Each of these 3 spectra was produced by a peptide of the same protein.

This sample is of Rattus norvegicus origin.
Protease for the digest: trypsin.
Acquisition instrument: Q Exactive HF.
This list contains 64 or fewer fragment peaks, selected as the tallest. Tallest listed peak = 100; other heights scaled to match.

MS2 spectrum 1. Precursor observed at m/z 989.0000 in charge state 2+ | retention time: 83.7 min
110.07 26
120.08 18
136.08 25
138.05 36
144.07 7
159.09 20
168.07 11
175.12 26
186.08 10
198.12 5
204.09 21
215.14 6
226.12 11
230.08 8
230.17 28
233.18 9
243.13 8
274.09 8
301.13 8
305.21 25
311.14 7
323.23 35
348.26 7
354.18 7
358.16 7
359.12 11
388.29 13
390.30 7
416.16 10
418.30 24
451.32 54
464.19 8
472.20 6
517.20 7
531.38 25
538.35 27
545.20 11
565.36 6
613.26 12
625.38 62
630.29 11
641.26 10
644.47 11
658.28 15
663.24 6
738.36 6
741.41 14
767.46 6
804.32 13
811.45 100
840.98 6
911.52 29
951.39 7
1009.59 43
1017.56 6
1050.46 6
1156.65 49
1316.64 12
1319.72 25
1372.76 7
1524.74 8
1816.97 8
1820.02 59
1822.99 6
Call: IEDNWYFVVADSSK(tmtpro)
Reliability: 99%
Peaks accounted for: F immonium = 120.08 | Y immonium = 136.08 | W immonium = 159.09 | a2 = 215.14 | int DN = 230.08 | b2 = 243.13 | int NW = 301.13 | intact tag = 305.21 | int YF = 311.14 | b3 = 358.16 | int EDN = 359.12 | int DNW = 416.16 | y1 = 451.32 | int NWY = 464.19 | b4 = 472.20 | y2 = 538.35 | int EDNW = 545.20 | y3 = 625.38 | a5 = 630.29 | b5-NH3 = 641.26 | b5 = 658.28 | b6-NH3 = 804.32 | y5 = 811.45 | b7-NH3 = 951.39 | y7 = 1009.59 | b8-NH3 = 1050.46 | y8 = 1156.65 | y9 = 1319.72

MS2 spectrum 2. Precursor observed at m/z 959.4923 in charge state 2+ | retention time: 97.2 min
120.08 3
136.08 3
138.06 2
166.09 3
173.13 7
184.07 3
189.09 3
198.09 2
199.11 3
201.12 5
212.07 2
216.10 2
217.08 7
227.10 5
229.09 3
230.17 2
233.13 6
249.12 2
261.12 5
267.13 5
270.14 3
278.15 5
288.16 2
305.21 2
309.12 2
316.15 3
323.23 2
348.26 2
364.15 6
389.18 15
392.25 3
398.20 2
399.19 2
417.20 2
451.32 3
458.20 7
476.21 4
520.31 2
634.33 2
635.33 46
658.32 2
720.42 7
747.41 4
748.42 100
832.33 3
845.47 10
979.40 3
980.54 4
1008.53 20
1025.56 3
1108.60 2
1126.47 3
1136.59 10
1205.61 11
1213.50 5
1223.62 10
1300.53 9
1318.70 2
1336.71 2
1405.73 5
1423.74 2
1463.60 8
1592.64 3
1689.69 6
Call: (tmtpro)-SQDLPYQSLSIDTF
Reliability: 99%
Peaks accounted for: F immonium = 120.08 | Y immonium = 136.08 | y1 = 166.09 | int SL-CO = 173.13 | int DT-CO = 189.09 | int QS-H2O = 198.09 | int SL = 201.12 | int QS = 216.10 | int DT = 217.08 | int PY-CO = 233.13 | y2-H2O = 249.12 | int PY = 261.12 | y2 = 267.13 | int SLS-H2O = 270.14 | int SLS = 288.16 | intact tag = 305.21 | int SID = 316.15 | y3-H2O = 364.15 | int PYQ = 389.18 | b1 = 392.25 | int SIDT = 417.20 | int PYQS = 476.21 | b2 = 520.31 | b3 = 635.33 | a4 = 720.42 | b4 = 748.42 | b5 = 845.47 | a6 = 980.54 | b6 = 1008.53 | a7 = 1108.60 | b7 = 1136.59 | b8-H2O = 1205.61 | b8 = 1223.62 | b9-H2O = 1318.70 | b9 = 1336.71 | b10-H2O = 1405.73 | b10 = 1423.74

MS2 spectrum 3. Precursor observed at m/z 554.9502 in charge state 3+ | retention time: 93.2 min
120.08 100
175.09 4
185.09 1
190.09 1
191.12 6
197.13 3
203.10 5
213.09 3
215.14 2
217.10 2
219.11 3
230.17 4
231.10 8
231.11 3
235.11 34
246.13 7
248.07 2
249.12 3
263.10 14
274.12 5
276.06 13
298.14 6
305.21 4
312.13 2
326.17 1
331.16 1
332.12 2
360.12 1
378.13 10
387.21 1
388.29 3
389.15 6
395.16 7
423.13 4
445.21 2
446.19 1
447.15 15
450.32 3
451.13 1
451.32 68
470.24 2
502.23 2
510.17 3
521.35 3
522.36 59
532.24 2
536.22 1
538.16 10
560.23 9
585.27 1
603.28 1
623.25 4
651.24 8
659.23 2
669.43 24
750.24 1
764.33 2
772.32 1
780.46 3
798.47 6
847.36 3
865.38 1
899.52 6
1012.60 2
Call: DFDC(cam)IITEFAK(tmtpro)
Reliability: 99%
Peaks accounted for: F immonium = 120.08 | int FA-CO = 191.12 | int IT-H2O = 197.13 | int TE-CO = 203.10 | int TE-H2O = 213.09 | int IT = 215.14 | int FA = 219.11 | int TE = 231.10 | a2 = 235.11 | int C(cam)I-CO = 246.13 | int DC(cam)-CO = 248.07 | b2 = 263.10 | int C(cam)I = 274.12 | int DC(cam) = 276.06 | intact tag = 305.21 | b3-H2O = 360.12 | b3 = 378.13 | int C(cam)II = 387.21 | int DC(cam)I = 389.15 | int FDC(cam) = 423.13 | y1 = 451.32 | int DC(cam)II = 502.23 | a4 = 510.17 | y2 = 522.36 | int FDC(cam)I = 536.22 | b4 = 538.16 | a5 = 623.25 | b5 = 651.24 | y3 = 669.43 | b6 = 764.33 | y4-H2O = 780.46 | y4 = 798.47 | b7-H2O = 847.36 | b7 = 865.38 | y5 = 899.52 | y6 = 1012.60

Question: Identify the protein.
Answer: Leucine-rich glioma-inactivated protein 1 (Lgi1, Q8K4Y5).

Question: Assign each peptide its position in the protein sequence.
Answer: DFDCIITEFAK (218-228), SQDLPYQSLSIDTF (229-242), IEDNWYFVVADSSK (340-353).

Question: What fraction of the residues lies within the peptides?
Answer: Sequence coverage: 39/557 residues, 7%.